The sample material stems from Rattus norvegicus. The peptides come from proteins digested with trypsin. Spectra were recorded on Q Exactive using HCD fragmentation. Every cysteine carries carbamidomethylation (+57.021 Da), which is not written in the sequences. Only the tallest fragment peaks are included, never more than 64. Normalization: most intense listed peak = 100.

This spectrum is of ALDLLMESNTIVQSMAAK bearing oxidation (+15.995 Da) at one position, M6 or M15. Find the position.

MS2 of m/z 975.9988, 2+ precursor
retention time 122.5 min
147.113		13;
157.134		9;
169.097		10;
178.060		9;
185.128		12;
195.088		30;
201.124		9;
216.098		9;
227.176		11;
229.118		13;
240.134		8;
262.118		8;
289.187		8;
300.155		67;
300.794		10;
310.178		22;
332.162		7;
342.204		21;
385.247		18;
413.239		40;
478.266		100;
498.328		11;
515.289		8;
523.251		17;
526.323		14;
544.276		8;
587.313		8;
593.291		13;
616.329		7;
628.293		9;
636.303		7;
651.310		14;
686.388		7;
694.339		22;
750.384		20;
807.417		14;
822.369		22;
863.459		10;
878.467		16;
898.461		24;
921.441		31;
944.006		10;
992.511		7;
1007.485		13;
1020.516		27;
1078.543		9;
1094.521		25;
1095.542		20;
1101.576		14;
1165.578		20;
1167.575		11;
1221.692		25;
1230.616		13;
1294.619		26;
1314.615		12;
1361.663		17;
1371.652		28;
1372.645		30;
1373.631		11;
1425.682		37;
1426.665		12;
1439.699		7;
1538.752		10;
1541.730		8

The peptide is ALDLLMESNTIVQSM[+15.9949]AAK; the site is M15. Checked against y7 at 750.384, y11 at 1165.578 and y12 at 1294.619: M15 fits, no fit for M6.

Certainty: 99%
Labelled peaks: y1 +K 147.113, y3 +AA 289.187, y5 +SM[+15.9949] 523.251, y6 +Q 651.310, y7 +V 750.384, y8 +I 863.459, y10 +NT 1078.543, y11 +S 1165.578, y12 +E 1294.619, y13 +M 1425.682, y14 +L 1538.752, b2 +AL 185.128, b3 +D 300.155, b4 +L 413.239, b5 +L 526.323, y2-NH3 201.124, y6-CH4SO 587.313, y13-CH4SO 1361.663, a2 157.134, a4 385.247, a5 498.328, int(LDL) 342.204